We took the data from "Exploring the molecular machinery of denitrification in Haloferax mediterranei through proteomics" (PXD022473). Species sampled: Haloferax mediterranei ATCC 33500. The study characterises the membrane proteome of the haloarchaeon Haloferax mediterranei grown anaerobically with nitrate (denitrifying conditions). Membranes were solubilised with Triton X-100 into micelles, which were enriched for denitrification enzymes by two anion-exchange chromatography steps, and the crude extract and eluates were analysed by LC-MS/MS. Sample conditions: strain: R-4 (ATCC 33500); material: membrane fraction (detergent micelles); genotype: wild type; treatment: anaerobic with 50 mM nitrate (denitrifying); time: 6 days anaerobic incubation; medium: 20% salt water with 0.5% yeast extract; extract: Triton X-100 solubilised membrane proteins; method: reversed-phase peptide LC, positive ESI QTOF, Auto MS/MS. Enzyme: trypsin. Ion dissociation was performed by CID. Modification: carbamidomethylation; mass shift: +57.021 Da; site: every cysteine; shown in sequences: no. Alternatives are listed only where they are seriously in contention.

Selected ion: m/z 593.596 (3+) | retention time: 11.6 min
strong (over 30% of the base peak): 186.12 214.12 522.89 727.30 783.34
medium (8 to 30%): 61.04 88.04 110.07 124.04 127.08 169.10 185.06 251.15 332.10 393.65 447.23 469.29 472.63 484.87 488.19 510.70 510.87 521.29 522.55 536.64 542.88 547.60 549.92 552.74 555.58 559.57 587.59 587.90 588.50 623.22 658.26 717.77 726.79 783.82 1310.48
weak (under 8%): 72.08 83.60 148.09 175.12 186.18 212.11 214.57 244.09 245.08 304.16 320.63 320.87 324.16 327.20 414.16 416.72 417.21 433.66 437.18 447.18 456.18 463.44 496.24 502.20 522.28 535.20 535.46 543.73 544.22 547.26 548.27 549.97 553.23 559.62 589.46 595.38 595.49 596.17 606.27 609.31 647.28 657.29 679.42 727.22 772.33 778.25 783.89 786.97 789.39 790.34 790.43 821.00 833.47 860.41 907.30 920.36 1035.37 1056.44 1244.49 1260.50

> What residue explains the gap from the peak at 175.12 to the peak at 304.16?
The gap equals 129.04 and corresponds to glutamate (E), which has a residue mass of 129.04.

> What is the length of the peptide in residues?
A total of 16 residues.

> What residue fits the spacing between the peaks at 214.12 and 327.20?
Gap: 113.08 | Match: leucine or isoleucine (L/I) | Residue mass: 113.08

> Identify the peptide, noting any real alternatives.
NVIHGSDHEDEGANER (confidence 99%)

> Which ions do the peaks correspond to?
186.12 a2, 214.12 b2, 783.34 y14++, 726.79 y13++, 587.59 precursor-H2O+++, 110.07 immonium H, 555.58 y15+++, 658.26 y12++, 552.74 b10++, 717.77 y13-H2O++, 447.23 b4-NH3, 521.29 b5, 772.33 y7-H2O, 790.34 y7, 175.12 y1, 544.22 b10-NH3++, 1056.44 y9, 327.20 b3, 304.16 y2, 543.73 b10-H2O++, 72.08 immonium V, 657.29 y6-H2O, 860.41 b8